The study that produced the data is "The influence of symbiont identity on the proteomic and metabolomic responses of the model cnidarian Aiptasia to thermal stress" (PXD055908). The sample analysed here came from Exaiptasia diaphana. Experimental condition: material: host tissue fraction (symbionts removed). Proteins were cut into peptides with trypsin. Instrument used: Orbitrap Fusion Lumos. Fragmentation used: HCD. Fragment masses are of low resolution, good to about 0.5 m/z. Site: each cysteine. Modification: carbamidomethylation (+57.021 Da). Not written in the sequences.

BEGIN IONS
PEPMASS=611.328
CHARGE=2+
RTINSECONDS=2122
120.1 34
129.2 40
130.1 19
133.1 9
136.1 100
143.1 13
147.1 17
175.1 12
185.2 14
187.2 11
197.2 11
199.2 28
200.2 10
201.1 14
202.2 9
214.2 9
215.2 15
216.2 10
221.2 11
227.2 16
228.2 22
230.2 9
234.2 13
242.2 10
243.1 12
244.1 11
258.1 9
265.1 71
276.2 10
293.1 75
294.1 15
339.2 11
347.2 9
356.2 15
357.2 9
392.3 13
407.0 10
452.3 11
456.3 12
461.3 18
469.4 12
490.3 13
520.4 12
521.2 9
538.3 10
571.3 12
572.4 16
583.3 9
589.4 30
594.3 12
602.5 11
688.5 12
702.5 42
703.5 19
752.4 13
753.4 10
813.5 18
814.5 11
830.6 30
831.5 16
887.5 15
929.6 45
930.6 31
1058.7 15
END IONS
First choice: YEVQIQNLSK
Assignment confidence: 0.99
Lower-ranked matches: none in contention
Modified residues: none; Chemical formula: C54H88N14O18; Monoisotopic mass: 1220.6401 Da; Intensity explained: 46%; Bond coverage: 9 of 9; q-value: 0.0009; Neutral mass: 1220.641 Da; Order not fixed by the main ion series: none
Assigned peaks: {"y1-H2O+": 129.2, "y1+": 147.1, "y2+": 234.2, "a2+": 265.1, "b2+": 293.1, "y3+": 347.2, "b3+": 392.3, "y4+": 461.3, "b4+": 520.4, "y5-H2O+": 571.3, "y5+": 589.4, "prec-H2O++": 602.5, "y6+": 702.5, "y6+ M+1": 703.5, "y7-NH3+": 813.5, "y7-NH3+ M+1": 814.5, "y7+": 830.6, "y7+ M+1": 831.5, "y8+": 929.6, "y8+ M+1": 930.6, "y9+": 1058.7}